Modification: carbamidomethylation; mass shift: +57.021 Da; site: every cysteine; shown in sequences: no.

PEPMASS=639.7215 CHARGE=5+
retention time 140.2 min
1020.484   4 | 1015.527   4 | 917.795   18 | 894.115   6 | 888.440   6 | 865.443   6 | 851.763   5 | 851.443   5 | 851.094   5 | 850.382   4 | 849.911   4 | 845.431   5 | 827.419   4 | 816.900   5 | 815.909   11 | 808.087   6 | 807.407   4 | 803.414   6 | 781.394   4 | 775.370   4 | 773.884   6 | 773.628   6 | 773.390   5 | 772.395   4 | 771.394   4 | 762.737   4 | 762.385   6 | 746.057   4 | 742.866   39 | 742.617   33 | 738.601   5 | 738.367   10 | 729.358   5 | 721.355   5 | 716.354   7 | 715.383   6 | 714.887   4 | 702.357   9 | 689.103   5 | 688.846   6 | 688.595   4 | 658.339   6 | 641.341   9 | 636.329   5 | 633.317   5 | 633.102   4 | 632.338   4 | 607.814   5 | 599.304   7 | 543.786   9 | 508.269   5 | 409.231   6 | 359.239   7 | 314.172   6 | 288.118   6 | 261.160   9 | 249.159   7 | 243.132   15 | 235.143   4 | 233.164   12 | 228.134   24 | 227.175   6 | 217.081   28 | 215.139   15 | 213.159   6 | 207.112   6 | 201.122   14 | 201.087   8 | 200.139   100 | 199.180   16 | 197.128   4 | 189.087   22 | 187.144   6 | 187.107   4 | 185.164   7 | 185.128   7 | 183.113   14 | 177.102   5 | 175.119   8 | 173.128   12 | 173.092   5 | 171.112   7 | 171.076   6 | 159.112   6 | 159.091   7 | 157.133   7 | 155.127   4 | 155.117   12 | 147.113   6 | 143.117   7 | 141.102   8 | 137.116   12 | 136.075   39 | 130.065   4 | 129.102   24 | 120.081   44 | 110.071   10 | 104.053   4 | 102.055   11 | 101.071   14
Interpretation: NISEAEEWYKSKVSDLTQAANKNNDALR [high, 99%]
Modifications: none; Formula: C136H216N40O49; Calculated mass: 3193.5640 Da; Mass error: +2.2 ppm; Explained intensity: 35%; Bonds covered: 17 of 27; Organism: Homo sapiens; Observed mass: 3193.571 Da
Labelled peaks: a2 (200.139), immonium Y (136.075), b2 (228.134), y24+++ (917.795), immonium Q (101.071), y15++ (815.909), immonium E (102.055), y6 (702.357), y10++ (543.786), y1 (175.119), y11-NH3++ (599.304), y3 (359.239), immonium W (159.091), int SEA (288.118), y12++ (658.339), y21+++ (808.087), y13++ iso1 (715.383), y23+++ (894.115), y16++ (865.443), b13-H2O++ (773.884), y22+++ (851.094), y9++ (508.269), y11++ (607.814), y14++ (772.395), y20+++ (746.057), y13++ (714.887), y9 (1015.527)

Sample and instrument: Sample species: Homo sapiens. Conditions of this sample: material: prostate tissue (FFPE radical prostatectomy); extract: whole cell protein extract, SAX fractionated; method: Super-SILAC spike-in reference, Q Exactive. Digestion protease: trypsin. The fragments were produced by HCD.